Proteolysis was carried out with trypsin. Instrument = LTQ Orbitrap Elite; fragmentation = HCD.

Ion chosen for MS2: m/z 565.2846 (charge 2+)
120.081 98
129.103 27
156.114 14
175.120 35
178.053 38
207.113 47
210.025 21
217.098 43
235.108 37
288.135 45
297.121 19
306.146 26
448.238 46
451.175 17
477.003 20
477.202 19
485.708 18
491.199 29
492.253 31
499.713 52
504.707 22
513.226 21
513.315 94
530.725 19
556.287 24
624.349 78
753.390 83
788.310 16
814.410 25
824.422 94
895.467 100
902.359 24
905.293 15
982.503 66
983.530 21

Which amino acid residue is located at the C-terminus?
R, that is, arginine.

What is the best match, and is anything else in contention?
FSAAESAYKR (very high, 99%)

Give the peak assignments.
- y8, 895.467
- F immonium, 120.081
- y7, 824.422
- y6, 753.390
- y5, 624.349
- y9, 982.503
- a2, 207.113
- y8²⁺, 448.238
- b3-H2O, 288.135
- b2-H2O, 217.098
- b2, 235.108
- y1, 175.120
- b3, 306.146
- prec-H2O²⁺, 556.287

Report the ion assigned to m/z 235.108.
Assignment for m/z 235.108: b2, i.e. the first 2 residues (FS), charge 1+.

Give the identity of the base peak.
m/z 895.467 is identified as y8, representing the last 8 residues (AAESAYKR), charge 1+.

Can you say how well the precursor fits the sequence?
Error -1.5 ppm vs. calculated m/z 565.2855.